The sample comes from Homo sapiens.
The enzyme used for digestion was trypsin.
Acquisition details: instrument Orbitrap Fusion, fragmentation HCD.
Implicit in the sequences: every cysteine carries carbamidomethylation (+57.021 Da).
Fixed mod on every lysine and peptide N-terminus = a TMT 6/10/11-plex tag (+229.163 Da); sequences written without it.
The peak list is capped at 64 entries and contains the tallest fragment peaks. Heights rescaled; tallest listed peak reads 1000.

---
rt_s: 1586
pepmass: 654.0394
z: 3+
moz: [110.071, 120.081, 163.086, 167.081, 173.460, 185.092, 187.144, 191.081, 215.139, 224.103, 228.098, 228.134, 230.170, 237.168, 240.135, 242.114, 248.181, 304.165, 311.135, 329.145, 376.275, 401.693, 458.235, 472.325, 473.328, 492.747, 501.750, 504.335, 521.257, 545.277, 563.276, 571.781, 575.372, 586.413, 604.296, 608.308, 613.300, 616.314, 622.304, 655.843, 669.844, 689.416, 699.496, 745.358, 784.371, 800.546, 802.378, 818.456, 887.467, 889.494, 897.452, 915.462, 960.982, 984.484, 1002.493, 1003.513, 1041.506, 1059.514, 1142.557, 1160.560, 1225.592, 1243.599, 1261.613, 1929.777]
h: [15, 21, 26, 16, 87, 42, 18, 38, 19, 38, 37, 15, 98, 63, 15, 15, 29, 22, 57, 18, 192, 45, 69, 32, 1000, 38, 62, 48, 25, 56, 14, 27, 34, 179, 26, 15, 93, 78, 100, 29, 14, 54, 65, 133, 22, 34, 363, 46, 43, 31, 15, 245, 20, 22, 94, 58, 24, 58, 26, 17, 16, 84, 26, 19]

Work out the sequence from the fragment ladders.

The precursor is at m/z 654.0394, its charge is 3+, and its neutral mass is 1959.096 Da.

y ladder from the C-terminus, baseline water + proton = 19.018:
y1 376.275: +357.257 = K(+229.16)
y2 473.328: +97.053 = P
y3 586.413: +113.085 = L/I
y4 699.496: +113.083 = L/I
y5 800.546: +101.050 = T
Beyond the last y ion, up to the whole peptide (MH+): 1159.56 = a gap that this step does not resolve

b ions read from the N-terminal end; the starting point is a proton (1.007):
b ion 545.277: +544.270 = possibly E + W, after taking off the terminal +229.16
b ion 616.314: +71.037 = A
b ion 745.358: +129.044 = E
b ion 802.378: +57.020 = G
b ion 915.462: +113.084 = L/I
b ion 1002.493: +87.031 = S
b ion 1059.514: +57.021 = G
b ion 1160.560: +101.046 = T
b ion 1261.613: +101.053 = T

Sequence with mass gaps: [544.270]AEGLSGTTLLPK. L = Leu or Ile.

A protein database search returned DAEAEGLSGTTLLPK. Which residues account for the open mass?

544.270: [TMT6plex]-DAE, 544.270 by calculation
Whole peptide: calculated 1959.093 Da, measured 1959.096.

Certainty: 0.99
Peaks accounted for: {"187.14": "int. TL-CO", "215.14": "int. TL", "230.17": "whole tag", "237.17": "y2 2+", "376.28": "y1", "473.33": "y2", "545.28": "b3", "586.41": "y3", "616.31": "b4", "699.50": "y4", "745.36": "b5", "784.37": "b6-H2O", "800.55": "y5", "802.38": "b6", "887.47": "a7", "897.45": "b7-H2O", "915.46": "b7", "984.48": "b8-H2O", "1002.49": "b8", "1041.51": "b9-H2O", "1059.51": "b9", "1142.56": "b10-H2O", "1160.56": "b10", "1243.60": "b11-H2O", "1261.61": "b11"}